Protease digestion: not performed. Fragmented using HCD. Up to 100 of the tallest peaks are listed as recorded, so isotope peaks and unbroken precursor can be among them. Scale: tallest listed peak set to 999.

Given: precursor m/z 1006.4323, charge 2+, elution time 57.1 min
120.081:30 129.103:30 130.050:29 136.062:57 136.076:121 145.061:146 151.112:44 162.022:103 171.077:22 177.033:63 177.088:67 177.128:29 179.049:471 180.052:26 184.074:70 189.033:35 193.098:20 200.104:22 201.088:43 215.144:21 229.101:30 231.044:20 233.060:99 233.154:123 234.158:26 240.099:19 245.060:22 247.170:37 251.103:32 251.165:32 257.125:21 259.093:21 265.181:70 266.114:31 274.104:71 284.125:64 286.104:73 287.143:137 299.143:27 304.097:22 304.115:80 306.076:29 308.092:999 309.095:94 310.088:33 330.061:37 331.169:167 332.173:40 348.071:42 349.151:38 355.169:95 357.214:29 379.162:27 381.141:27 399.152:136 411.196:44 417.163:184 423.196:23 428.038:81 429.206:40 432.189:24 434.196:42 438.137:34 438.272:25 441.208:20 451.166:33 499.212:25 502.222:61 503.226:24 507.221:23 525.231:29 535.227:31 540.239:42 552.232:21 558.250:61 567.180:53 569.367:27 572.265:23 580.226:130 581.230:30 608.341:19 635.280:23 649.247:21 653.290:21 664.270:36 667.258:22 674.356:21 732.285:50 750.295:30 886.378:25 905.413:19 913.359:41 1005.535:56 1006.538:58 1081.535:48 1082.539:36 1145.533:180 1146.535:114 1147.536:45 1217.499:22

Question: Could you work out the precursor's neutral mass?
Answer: It comes to 2010.850 Da, via (m/z − 1.00728) × 2.

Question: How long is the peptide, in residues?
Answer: A total of 19 residues.

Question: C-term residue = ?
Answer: Alanine, A.

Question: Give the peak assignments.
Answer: 417.16 -> b4, 399.15 -> b4-H2O, 580.23 -> b5, 136.08 -> Y immonium, 177.09 -> y2, 284.13 -> b3-H2O, 201.09 -> b2, 913.36 -> b8-H2O, 750.30 -> b7-H2O, 581.23 -> b5 isotope, 525.23 -> y5, 379.16 -> y4-H2O, 507.22 -> y5-H2O, 635.28 -> y6-H2O, 1217.50 -> b11, 667.26 -> b6, 649.25 -> b6-H2O, 552.23 -> a5, 653.29 -> y6

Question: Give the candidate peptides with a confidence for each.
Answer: [Acetyl]-ASTDYSTYSQAAAQQGYSA - 99%

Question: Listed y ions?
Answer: y2, y5 and y6.